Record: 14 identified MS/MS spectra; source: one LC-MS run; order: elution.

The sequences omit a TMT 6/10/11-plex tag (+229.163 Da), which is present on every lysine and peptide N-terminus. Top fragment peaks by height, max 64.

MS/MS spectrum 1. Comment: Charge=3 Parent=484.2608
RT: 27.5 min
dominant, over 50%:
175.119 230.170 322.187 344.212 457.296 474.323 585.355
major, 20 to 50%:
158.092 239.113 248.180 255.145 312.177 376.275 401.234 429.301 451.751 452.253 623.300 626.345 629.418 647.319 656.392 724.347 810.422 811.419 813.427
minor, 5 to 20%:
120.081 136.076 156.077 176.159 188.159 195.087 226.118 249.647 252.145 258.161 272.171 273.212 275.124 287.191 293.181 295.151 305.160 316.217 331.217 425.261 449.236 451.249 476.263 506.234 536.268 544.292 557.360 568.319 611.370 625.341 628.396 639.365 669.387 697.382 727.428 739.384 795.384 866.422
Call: NLQAATSSHHR [very strong]
Modified residues: only the fixed ones
Mass error: -2.3 ppm
Marked peaks: y1 (175.12) | b1 (344.21) | cleaved tag (230.17) | b3 (585.36) | b2 (457.30) | b4 (656.39) | y5 (623.30) | y6 (724.35) | y2 (312.18) | y1-NH3 (158.09) | a2 (429.30) | y4 (536.27) | y2-NH3 (295.15) | y7 (795.38) | y3 (449.24) | a1 (316.22) | a3 (557.36) | y8 (866.42) | b5 (727.43) | b4-NH3 (639.37) | a4 (628.40) | internal HH (275.12)

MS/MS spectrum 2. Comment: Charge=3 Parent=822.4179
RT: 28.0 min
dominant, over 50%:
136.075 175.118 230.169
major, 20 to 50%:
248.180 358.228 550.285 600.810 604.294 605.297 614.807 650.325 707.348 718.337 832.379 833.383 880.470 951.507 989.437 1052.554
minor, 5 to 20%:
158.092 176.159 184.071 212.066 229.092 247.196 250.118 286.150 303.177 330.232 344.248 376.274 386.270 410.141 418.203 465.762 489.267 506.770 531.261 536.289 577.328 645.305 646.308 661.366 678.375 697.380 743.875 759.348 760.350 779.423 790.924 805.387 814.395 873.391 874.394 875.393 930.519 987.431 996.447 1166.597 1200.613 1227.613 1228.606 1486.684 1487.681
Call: RPGSSPGSGSEANTATTTTTSIR [very strong]
Modified residues: only the fixed ones
Mass error: -1.5 ppm
From protein: Sodium/hydrogen exchanger (Nhe2, B7YZY2)
Position in protein: 1290-1312
Taxon: Drosophila melanogaster
Marked peaks: cleaved tag (230.17) | y1 (175.12) | b11 2+ (614.81) | y8 (880.47) | y9 (951.51) | b13 2+ (707.35) | b12 2+ (650.33) | y10 (1052.55) | b10 2+ (550.29) | y7 (779.42) | y11 (1166.60) | y6 (678.38) | b9 2+ (506.77) | b5-NH3 (697.38) | b11 (1228.61) | y5 (577.33) | a11 (1200.61) | y1-NH3 (158.09) | b1 (386.27)

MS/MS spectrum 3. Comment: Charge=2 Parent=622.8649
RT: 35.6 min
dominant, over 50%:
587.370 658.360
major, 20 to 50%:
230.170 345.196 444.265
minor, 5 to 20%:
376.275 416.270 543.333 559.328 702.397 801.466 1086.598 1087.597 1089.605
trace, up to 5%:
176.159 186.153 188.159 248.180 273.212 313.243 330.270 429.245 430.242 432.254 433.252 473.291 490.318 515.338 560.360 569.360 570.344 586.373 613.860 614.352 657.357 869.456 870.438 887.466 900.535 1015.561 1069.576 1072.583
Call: DVVDPNK [very strong]
Modified residues: only the fixed ones
Mass error: -2.0 ppm
Marked peaks: y3 (587.37) | b4 (658.36) | b1 (345.20) | cleaved tag (230.17) | b2 (444.27) | b3 (543.33) | y1 (376.28) | a2 (416.27) | y4 (702.40) | y5 (801.47) | y2 (490.32) | y6 (900.54) | a3 (515.34) | b6 (869.46) | y3-NH3 (570.34) | parent-NH3 2+ (614.35) | y3-H2O (569.36) | parent-H2O 2+ (613.86) | y2-NH3 (473.29)

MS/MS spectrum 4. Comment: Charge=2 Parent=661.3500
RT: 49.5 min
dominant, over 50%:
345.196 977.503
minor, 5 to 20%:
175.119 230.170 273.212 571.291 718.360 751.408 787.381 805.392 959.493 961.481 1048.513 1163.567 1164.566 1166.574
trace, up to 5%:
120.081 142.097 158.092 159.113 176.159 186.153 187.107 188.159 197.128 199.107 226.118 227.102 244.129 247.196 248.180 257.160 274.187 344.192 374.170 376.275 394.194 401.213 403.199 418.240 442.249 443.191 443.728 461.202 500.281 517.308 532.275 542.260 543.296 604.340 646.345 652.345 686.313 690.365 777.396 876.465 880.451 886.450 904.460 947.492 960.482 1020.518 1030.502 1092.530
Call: DPEFSVGSVR [very strong]
Modified residues: only the fixed ones
Mass error: -1.7 ppm
From protein: Serine/threonine-protein kinase Genghis Khan (gek, Q9W1B0)
Position in protein: 1115-1124
Taxon: Drosophila melanogaster
Marked peaks: y9 (977.50) | b1 (345.20) | y1 (175.12) | cleaved tag (230.17) | b5 (805.39) | y7 (751.41) | b3 (571.29) | b4 (718.36) | b5-H2O (787.38) | b7 (961.48) | b8 (1048.51) | y9-H2O (959.49) | parent-H2O 2+ (652.35) | internal PE (227.10) | y6 (604.34) | b8-H2O (1030.50) | y2-NH3 (257.16) | y1-NH3 (158.09) | b6 (904.46) | y4-NH3 (401.21) | y9-NH3 (960.48) | a3 (543.30) | y4 (418.24) | y8 (880.45) | internal PEF (374.17) | a4 (690.37) | y3-NH3 (344.19) | a8 (1020.52) | internal PEFS (461.20) | y5 (517.31) | a6 (876.47) | internal SVG-H2O (226.12) | a5 (777.40) | internal SV-CO (159.11) | y2 (274.19) | internal SV (187.11) | internal PE-CO (199.11) | F immonium (120.08) | internal SVG (244.13) | b6-H2O (886.45) | y5-NH3 (500.28) | b2 (442.25)

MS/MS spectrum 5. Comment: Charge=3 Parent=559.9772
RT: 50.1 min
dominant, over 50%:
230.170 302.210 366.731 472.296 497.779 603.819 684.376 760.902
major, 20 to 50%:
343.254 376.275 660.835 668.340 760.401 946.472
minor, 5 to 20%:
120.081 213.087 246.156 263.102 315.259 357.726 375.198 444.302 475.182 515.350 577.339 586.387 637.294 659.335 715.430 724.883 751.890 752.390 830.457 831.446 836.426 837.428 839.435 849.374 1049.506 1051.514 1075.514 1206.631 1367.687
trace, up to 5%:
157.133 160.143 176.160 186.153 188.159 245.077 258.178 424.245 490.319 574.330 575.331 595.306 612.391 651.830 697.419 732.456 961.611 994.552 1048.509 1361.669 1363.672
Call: IEPDFDEARK [very strong]
Modified residues: only the fixed ones
Mass error: -2.5 ppm
From protein: Epidermal growth factor receptor pathway substrate clone 15, isoform A (Eps-15, Q9W111)
Position in protein: 621-630
Taxon: Drosophila melanogaster
Marked peaks: cleaved tag (230.17) | y6 2+ (497.78) | b4 (684.38) | y4 2+ (366.73) | b2 (472.30) | y3 2+ (302.21) | y8 2+ (603.82) | b6 (946.47) | y1 (376.28) | b1 (343.25) | y9 2+ (668.34) | a1 (315.26) | y3-NH3 (586.39) | F immonium (120.08) | y2-NH3 (515.35) | b7 (1075.51) | a2 (444.30) | y8 (1206.63) | y4-NH3 (715.43) | y9-H2O 2+ (659.34) | b5 (831.45) | y5-NH3 (830.46) | internal PDFD (475.18) | internal PD (213.09) | internal DF (263.10) | y4-H2O 2+ (357.73) | y2-NH3 2+ (258.18) | y4 (732.46) | b9 2+ (651.83) | y6 (994.55) | internal DE (245.08) | y8-NH3 2+ (595.31) | y5 2+ (424.25)

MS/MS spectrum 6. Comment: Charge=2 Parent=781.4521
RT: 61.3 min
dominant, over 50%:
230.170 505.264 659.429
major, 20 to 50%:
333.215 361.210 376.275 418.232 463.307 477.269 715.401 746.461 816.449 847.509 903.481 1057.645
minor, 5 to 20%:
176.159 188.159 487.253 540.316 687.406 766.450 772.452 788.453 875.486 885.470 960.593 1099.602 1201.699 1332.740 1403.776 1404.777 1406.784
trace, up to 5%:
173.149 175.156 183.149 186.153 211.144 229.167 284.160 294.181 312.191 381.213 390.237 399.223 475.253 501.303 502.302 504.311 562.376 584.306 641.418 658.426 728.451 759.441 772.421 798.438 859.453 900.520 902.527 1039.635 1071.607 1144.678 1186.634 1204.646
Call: MGSPLTSPVSK [very strong]
Modified residues: only the fixed ones
Mass error: -3.5 ppm
From protein: Jitterbug, isoform N (jbug, A0A0B4KFF9)
Position in protein: 901-911
Taxon: Drosophila melanogaster
Marked peaks: cleaved tag (230.17) | y4 (659.43) | b3 (505.26) | y2 (463.31) | y5 (746.46) | a3 (477.27) | y8 (1057.65) | b1 (361.21) | b2 (418.23) | y1 (376.28) | y6 (847.51) | b5 (715.40) | b6 (816.45) | b7 (903.48) | a1 (333.22) | a5 (687.41) | b7-H2O (885.47) | y10 (1201.70) | parent-H2O 2+ (772.45) | a7 (875.49) | b9 (1099.60) | a6 (788.45) | b3-H2O (487.25) | y7 (960.59) | b6-H2O (798.44) | y3 (562.38) | internal PL-CO (183.15) | y9 (1144.68) | a9 (1071.61) | internal PLT (312.19) | internal SPLT (399.22) | internal PL (211.14) | b10 (1186.63) | internal PLT-H2O (294.18) | a2 (390.24) | y8-H2O (1039.64) | y4-H2O (641.42) | y5-H2O (728.45) | internal SPV (284.16) | b4-H2O (584.31)

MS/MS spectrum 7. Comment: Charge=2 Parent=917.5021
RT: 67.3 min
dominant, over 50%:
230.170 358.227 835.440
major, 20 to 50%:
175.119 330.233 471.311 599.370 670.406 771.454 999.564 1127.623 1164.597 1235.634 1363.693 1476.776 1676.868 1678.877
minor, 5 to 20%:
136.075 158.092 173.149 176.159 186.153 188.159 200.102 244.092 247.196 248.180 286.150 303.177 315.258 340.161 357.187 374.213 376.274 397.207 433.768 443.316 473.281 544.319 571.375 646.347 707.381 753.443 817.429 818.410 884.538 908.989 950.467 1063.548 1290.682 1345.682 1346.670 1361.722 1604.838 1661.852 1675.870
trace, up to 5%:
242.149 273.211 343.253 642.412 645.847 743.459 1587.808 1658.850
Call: QLQATLDQYAVAQR [very strong]
Modified residues: only the fixed ones
Mass error: -2.8 ppm
From protein: Paramyosin, long form (Prm, P35415)
Position in protein: 593-606
Taxon: Drosophila melanogaster
Marked peaks: y7 (835.44) | cleaved tag (230.17) | b1 (358.23) | b3 (599.37) | y1 (175.12) | b2 (471.31) | b7 (999.56) | a1 (330.23) | b4 (670.41) | y11 (1235.63) | b5 (771.45) | y13 (1476.78) | y12 (1363.69) | y10 (1164.60) | b8 (1127.62) | y8 (950.47) | Y immonium (136.08) | parent-NH3 2+ (908.99) | y3 (374.21) | a3 (571.38) | b6 (884.54) | y12-NH3 (1346.67) | y9 (1063.55) | y3-NH3 (357.19) | y5 (544.32) | y7-NH3 (818.41) | internal QA (200.10) | b10 (1361.72) | a2 (443.32) | y4 (473.28) | y6 (707.38) | b5-H2O (753.44) | y2 (303.18) | y1-NH3 (158.09) | y2-NH3 (286.15) | internal DQ (244.09) | b9 (1290.68) | y12-H2O (1345.68) | a4 (642.41) | internal LQ (242.15) | a5 (743.46)

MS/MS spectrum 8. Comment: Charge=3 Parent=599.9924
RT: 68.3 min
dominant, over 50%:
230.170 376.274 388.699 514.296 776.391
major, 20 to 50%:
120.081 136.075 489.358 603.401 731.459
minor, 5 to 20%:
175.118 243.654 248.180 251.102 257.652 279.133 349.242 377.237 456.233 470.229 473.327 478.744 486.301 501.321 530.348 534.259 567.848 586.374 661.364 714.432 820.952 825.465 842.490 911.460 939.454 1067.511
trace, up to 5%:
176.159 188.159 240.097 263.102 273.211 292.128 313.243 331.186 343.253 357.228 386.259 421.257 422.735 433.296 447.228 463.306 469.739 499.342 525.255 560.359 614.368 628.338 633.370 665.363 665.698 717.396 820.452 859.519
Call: FHFDYQQNLK [very strong]
Modified residues: only the fixed ones
Mass error: -3.4 ppm
From protein: Serine protease inhibitor 27A (Spn27A, Q9V3N1)
Position in protein: 335-344
Taxon: Drosophila melanogaster
Marked peaks: b4 2+ (388.70) | y1 (376.27) | cleaved tag (230.17) | b4 (776.39) | b2 (514.30) | y3 (603.40) | y2 (489.36) | F immonium (120.08) | y4 (731.46) | Y immonium (136.08) | b1 (377.24) | y4-NH3 (714.43) | b5 (939.45) | b2 2+ (257.65) | a2 (486.30) | b3 (661.36) | y5-NH3 (842.49) | b5 2+ (470.23) | b6 2+ (534.26) | a5 (911.46) | y3-NH3 (586.37) | b6 (1067.51) | a1 (349.24) | a3 (633.37) | b3 2+ (331.19) | internal FD (263.10) | internal YQ (292.13) | y5 (859.52) | b6-H2O 2+ (525.26)

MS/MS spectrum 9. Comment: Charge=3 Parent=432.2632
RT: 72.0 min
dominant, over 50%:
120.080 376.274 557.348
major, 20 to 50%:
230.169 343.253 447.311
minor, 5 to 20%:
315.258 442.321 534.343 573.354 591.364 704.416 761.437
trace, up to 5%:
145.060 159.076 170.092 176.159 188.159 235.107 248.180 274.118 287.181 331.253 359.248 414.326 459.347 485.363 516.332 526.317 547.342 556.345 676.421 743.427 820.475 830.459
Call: LVDFGSAK [very strong]
Modified residues: only the fixed ones
Mass error: -1.6 ppm
From protein: Protein Obscurin (Obsc, A8DYP0)
Position in protein: 4036-4043
Taxon: Drosophila melanogaster
Marked peaks: b3 (557.35) | F immonium (120.08) | y1 (376.27) | y2 (447.31) | cleaved tag (230.17) | b1 (343.25) | b2 (442.32) | y3 (534.34) | y4 (591.36) | y4-H2O (573.35) | a1 (315.26) | b5 (761.44) | b4 (704.42) | y4-H2O 2+ (287.18) | a4 (676.42) | a2 (414.33) | b6-H2O (830.46) | internal SA (159.08) | internal GS (145.06) | y3-H2O (516.33) | y1-NH3 (359.25) | b5-H2O (743.43)

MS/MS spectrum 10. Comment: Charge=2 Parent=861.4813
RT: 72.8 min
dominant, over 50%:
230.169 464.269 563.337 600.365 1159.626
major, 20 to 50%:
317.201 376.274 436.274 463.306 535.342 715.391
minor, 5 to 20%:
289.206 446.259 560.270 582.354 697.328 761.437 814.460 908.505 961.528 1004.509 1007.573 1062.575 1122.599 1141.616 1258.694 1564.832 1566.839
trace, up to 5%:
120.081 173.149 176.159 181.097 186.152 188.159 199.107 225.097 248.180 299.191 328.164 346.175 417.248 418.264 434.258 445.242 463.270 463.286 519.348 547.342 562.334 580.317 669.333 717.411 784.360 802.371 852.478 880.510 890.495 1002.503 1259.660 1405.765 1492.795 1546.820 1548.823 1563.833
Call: SFVPTFVDHSK [very strong]
Modified residues: only the fixed ones
Mass error: -4.3 ppm
From protein: Cytochrome P450 4g1 (Cyp4g1, Q9V3S0)
Position in protein: 166-176
Taxon: Drosophila melanogaster
Marked peaks: b2 (464.27) | b3 (563.34) | y3 (600.37) | cleaved tag (230.17) | y8 (1159.63) | a3 (535.34) | b1 (317.20) | y2 (463.31) | a2 (436.27) | y4 (715.39) | y1 (376.27) | b8 (1122.60) | y5 (814.46) | y8-H2O (1141.62) | b6 (908.51) | internal PTFVD (560.27) | a1 (289.21) | b2-H2O (446.26) | b5 (761.44) | y6 (961.53) | internal PTFVDH (697.33) | y3-H2O (582.35) | b7 (1007.57) | y9 (1258.69) | y7 (1062.58) | a6 (880.51) | y8 2+ (580.32) | parent-H2O 2+ (852.48) | internal FVPT (445.24) | internal PTF-H2O (328.16) | internal PTF (346.18) | y10 (1405.77) | F immonium (120.08) | b9 (1259.66) | internal HS (225.10) | internal PT (199.11) | internal PT-H2O (181.10) | b6-H2O (890.50)

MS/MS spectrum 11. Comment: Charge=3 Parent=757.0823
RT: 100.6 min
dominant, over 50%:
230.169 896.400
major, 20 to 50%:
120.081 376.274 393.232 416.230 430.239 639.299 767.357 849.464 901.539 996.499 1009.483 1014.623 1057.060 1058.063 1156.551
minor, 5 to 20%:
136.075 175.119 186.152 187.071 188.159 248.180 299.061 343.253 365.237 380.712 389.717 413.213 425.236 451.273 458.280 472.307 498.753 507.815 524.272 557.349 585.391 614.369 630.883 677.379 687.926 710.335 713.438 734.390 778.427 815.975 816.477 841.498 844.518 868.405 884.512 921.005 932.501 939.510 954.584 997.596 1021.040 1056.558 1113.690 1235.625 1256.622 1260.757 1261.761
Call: YMDAGEIFVLGGKPGTR [very strong]
Modified residues: only the fixed ones
Mass error: -4.0 ppm
From protein: Snustorr, isoform A (snu, Q9VAU1)
Position in protein: 128-144
Taxon: Drosophila melanogaster
Marked peaks: cleaved tag (230.17) | b6 (896.40) | y7 (901.54) | b3 (639.30) | y8 (1014.62) | b7 (1009.48) | F immonium (120.08) | y4 (430.24) | b5 (767.36) | b1 (393.23) | b8 (1156.55) | y1 (175.12) | y9 (1113.69) | y14 2+ M+1 (816.48) | y10 M+1 (1261.76) | y10 (1260.76) | a6 (868.41) | b4 (710.34) | y7-NH3 (884.51) | y14 2+ (815.98) | y9 2+ (557.35) | y8 2+ (507.82) | internal GGK (472.31) | y10 2+ (630.88) | y8-NH3 (997.60) | y6 (844.52) | a1 (365.24) | y4-NH3 (413.21) | internal LGGK (585.39) | b2 (524.27) | Y immonium (136.08) | y7 2+ (451.27) | internal DA (187.07)

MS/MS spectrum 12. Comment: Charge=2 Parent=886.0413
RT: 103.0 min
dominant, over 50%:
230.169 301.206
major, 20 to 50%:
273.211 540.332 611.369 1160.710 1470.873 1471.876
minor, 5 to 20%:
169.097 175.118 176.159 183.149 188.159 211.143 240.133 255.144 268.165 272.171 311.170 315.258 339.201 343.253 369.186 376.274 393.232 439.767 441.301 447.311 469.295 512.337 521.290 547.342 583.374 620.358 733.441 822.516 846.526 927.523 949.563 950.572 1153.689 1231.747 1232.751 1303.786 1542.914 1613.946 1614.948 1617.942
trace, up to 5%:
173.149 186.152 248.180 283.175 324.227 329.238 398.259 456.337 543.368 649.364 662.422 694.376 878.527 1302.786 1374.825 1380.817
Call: APAAAPLGAPLILNPR [very strong]
Modified residues: only the fixed ones
Mass error: -2.2 ppm
Marked peaks: cleaved tag (230.17) | b1 (301.21) | a1 (273.21) | y11 (1160.71) | b4 (540.33) | b5 (611.37) | y15 (1470.87) | y9 (950.57) | b3 (469.30) | internal PAA (240.13) | y7 (822.52) | y2 (272.17) | y1 (175.12) | b9 (949.56) | y12 M+1 (1232.75) | y12 (1231.75) | y2-NH3 (255.14) | internal PA (169.10) | a4 (512.34) | internal PL (211.14) | internal APLG (339.20) | internal PL-CO (183.15) | y3-NH3 (369.19) | internal PAAA (311.17) | a5 (583.37) | a3 (441.30) | y13 M+1 (1303.79) | internal PLG (268.17) | y13 (1302.79) | b2 (398.26) | b8 (878.53) | internal PLI (324.23)
Further peaks fit a co-eluting peptide: YQVLIPVTEVQVR, 2+, precursor 887.02. Ions: b2 (521.29) | b3 (620.36) | b4 (733.44) | b5 (846.53) | y8 (927.52) | y10 (1153.69) | y12 (1380.82)

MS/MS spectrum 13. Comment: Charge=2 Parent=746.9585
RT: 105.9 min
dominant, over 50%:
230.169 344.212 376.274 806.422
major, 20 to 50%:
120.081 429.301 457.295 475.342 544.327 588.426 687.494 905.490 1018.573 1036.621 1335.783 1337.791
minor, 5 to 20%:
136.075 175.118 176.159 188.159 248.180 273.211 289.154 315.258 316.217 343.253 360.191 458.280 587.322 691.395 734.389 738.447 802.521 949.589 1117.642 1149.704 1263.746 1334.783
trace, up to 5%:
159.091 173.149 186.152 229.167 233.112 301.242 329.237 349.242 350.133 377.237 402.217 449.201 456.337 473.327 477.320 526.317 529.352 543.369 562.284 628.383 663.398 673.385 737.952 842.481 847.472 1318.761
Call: NISFDVLVK [very strong]
Modified residues: only the fixed ones
Mass error: -2.8 ppm
Marked peaks: cleaved tag (230.17) | b5 (806.42) | y1 (376.27) | b1 (344.21) | b6 (905.49) | y4 (687.49) | b7 (1018.57) | y2 (475.34) | b2 (457.30) | y3 (588.43) | y7 (1036.62) | a2 (429.30) | F immonium (120.08) | b3 (544.33) | b8 (1117.64) | y5 (802.52) | y6 (949.59) | a1 (316.22) | parent-NH3 2+ (738.45) | y8 (1149.70) | b4 (691.40) | internal SFD (350.13) | b4-H2O (673.39) | a4 (663.40) | parent-H2O 2+ (737.95) | b3-H2O (526.32) | internal SFDV (449.20)

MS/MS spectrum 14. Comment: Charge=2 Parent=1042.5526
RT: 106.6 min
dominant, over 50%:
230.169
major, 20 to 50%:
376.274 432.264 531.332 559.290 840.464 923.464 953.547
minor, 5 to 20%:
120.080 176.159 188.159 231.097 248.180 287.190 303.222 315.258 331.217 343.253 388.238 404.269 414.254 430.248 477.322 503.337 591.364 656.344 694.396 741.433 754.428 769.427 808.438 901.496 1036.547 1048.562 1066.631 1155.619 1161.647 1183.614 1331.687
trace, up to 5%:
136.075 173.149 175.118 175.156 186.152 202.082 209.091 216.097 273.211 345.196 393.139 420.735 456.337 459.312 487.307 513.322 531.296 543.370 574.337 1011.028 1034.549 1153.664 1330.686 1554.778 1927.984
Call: TTVYNDLFFYNTK [very strong]
Modified residues: only the fixed ones
Mass error: -6.0 ppm
From protein: LD47970p (anon-WO0172774.58, Q9VTZ7)
Position in protein: 96-108
Taxon: Drosophila melanogaster
Marked peaks: cleaved tag (230.17) | b6 (923.46) | y1 (376.27) | b3 (531.33) | b2 (432.26) | y2 (477.32) | y3 (591.36) | y4 (754.43) | b7 (1036.55) | b1 (331.22) | y5 (901.50) | a3 (503.34) | b4 (694.40) | b8 (1183.61) | y6 (1048.56) | b5 (808.44) | y7 (1161.65) | a1 (303.22) | a8 (1155.62) | a2 (404.27) | b2-H2O (414.25) | b9 M+1 (1331.69) | F immonium (120.08) | b3-H2O (513.32) | b9 (1330.69) | Y immonium (136.08) | y2-H2O (459.31) | internal NT (216.10) | internal YND (393.14) | y3-NH3 (574.34)

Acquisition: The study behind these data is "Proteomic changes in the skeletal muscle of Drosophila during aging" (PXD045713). This one is from Drosophila melanogaster. Digested with trypsin. Run on Orbitrap Fusion, fragmented with HCD.